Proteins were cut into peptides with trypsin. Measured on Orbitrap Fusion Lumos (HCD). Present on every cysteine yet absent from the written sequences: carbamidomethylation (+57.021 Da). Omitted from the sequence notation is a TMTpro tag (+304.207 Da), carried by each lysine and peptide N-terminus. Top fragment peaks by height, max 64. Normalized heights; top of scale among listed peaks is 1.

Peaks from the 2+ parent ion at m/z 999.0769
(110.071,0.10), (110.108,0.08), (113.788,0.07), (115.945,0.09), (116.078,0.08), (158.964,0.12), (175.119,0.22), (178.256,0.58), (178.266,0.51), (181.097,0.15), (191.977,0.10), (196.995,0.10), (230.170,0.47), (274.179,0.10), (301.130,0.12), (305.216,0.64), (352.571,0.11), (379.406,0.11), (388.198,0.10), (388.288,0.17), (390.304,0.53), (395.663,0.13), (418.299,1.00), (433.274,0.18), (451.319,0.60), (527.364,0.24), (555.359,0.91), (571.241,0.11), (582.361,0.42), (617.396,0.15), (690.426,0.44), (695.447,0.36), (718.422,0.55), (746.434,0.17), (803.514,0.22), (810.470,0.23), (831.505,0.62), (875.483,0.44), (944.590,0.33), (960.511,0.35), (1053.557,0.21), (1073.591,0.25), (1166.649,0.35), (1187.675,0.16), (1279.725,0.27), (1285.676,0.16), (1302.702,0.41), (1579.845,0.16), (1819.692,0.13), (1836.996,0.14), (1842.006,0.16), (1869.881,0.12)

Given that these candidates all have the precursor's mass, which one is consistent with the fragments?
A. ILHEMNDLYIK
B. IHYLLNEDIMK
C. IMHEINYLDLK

Choice B, IHYLLNEDIMK.

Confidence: 99%
Matched peaks: 110.07 (immonium H), 301.13 (int. HY), 305.22 (cleaved tag), 390.30 (a1+), 418.30 (b1+), 451.32 (y1+), 527.36 (a2+), 555.36 (b2+), 582.36 (y2+), 690.43 (a3+), 695.45 (y3+), 718.42 (b3+), 803.51 (a4+), 810.47 (y4+), 831.51 (b4+), 944.59 (b5+), 1053.56 (y6+), 1166.65 (y7+), 1187.68 (b7+), 1279.73 (y8+), 1285.68 (b8-NH3+), 1302.70 (b8+), 1579.85 (y10+)